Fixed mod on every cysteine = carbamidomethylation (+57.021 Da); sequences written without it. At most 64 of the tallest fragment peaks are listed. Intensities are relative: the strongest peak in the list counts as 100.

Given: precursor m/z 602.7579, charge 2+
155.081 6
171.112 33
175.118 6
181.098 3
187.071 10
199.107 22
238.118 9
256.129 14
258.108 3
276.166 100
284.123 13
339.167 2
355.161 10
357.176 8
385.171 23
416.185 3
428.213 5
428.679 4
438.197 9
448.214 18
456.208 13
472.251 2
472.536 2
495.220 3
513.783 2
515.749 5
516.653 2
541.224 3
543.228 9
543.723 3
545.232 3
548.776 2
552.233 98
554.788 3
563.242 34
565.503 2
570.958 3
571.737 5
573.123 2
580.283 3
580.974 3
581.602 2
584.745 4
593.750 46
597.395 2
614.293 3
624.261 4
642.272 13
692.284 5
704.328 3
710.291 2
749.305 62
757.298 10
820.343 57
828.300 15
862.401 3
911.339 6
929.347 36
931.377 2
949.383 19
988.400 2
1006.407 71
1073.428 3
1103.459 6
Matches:
* TPGEAGEN(deam)GDTR	99%
Mods: deamidation on N8; Chemical formula: C46H73N15O23; Organism: Toxoplasma gondii; Neutral mass: 1203.501 Da
Labelled peaks: 175.12 y1, 276.17 y2, 448.21 y4, 563.24 y5, 692.28 y6, 749.31 y7, 820.34 y8, 949.38 y9, 1006.41 y10, 1103.46 y11, 552.23 y11++, 199.11 b2, 256.13 b3, 385.17 b4, 456.21 b5, 642.27 b7, 757.30 b8, 929.35 b10, 545.23 y5-H2O, 931.38 y9-H2O, 988.40 y10-H2O, 543.23 y11-H2O++, 543.72 y11-NH3++, 181.10 b2-H2O, 238.12 b3-H2O, 438.20 b5-H2O, 495.22 b6-H2O, 624.26 b7-H2O, 911.34 b10-H2O, 171.11 a2, 357.18 a4, 428.21 a5, 593.75 precursor-H2O++, 155.08 PG internal, 187.07 GE internal, 258.11 GEA internal, 284.12 PGE internal, 355.16 PGEA internal, 541.22 PGEAGE internal

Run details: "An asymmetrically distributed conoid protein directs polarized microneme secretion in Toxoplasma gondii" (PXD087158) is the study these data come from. The sample was prepared from Toxoplasma gondii ME49. Sample conditions: extract: streptavidin enrichment of biotinylated proteins, in-gel tryptic digest. Proteins were cut into peptides with trypsin.